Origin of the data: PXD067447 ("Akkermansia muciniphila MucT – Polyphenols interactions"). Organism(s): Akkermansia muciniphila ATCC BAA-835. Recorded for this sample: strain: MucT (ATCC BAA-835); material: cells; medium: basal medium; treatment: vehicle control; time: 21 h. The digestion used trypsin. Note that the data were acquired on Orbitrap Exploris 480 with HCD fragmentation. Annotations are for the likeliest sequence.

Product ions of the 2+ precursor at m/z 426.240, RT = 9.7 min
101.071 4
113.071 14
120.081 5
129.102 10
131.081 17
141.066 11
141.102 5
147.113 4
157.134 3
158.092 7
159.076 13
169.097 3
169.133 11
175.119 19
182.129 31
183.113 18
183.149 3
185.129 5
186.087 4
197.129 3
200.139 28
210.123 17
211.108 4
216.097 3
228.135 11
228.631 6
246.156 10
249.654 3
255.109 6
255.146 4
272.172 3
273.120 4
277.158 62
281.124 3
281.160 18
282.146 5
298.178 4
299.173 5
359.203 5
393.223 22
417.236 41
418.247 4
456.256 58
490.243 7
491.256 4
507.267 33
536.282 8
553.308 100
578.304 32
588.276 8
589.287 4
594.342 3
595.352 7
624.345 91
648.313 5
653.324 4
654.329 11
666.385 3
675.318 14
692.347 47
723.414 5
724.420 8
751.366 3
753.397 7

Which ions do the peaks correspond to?
y1 +R 175.12, y2 +P 272.17, y3 +S 359.20, y4 +P 456.26, y4(2+) 228.63, y5 +P 553.31, y5(2+) 277.16, y6 +A 624.35, y7 +V 723.41, b2 +QV 228.14, b3 +A 299.17, y1-NH3 158.09, y2-NH3 255.15, y5-NH3 536.28, b2-H2O 210.12, b2-NH3 211.11, b3-H2O 281.16, b3-NH3 282.15, a1 101.07, a2 200.14, prec-H2O(2+) 417.24, int. AP-CO 141.10, int. AP 169.10

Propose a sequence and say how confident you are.
QVAPPSPR (0.99)
Another precursor seems to contribute: GTNANFAR/2 at m/z 425.71, with b2 159.08, y2 246.16, b3 273.12, y3 393.22, y4 507.27, y5 578.30, y6 692.35